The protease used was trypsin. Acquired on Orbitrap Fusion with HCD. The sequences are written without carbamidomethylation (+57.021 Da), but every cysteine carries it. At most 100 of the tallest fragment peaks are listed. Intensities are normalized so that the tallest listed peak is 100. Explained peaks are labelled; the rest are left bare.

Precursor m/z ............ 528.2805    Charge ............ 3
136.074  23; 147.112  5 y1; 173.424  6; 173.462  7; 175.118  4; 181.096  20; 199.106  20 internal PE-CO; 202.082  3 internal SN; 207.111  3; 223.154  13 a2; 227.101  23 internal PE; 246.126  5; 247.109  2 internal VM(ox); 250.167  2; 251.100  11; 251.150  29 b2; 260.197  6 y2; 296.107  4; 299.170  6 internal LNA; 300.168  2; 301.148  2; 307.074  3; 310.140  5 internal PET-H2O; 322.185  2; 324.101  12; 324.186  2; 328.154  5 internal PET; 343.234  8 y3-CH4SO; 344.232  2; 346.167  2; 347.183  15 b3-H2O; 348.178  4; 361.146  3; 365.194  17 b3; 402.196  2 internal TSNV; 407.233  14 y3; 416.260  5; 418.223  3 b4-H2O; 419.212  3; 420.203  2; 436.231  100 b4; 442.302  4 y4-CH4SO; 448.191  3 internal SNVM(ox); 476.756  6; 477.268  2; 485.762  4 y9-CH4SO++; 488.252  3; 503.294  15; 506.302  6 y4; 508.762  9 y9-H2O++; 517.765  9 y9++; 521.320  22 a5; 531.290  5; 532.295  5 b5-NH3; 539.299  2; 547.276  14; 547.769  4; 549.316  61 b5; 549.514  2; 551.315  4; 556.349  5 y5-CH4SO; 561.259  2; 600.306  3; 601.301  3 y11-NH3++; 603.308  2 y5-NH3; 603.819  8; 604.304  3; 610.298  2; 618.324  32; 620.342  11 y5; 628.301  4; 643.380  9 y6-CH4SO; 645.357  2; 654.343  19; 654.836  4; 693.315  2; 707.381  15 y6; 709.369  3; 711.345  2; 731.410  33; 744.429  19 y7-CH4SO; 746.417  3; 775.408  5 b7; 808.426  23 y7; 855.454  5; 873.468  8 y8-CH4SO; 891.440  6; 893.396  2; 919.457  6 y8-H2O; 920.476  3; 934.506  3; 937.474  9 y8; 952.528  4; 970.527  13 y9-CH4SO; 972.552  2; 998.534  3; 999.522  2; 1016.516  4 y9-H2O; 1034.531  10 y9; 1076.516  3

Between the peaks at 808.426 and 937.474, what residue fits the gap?
For a gap of 129.048, the match is glutamate (E), with residue mass 129.043.

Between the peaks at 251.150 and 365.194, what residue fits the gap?
Delta = 114.044; match: asparagine (N) (residue mass 114.043).

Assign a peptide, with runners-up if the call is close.
- HLNALPETSNVM(ox)LK: 99%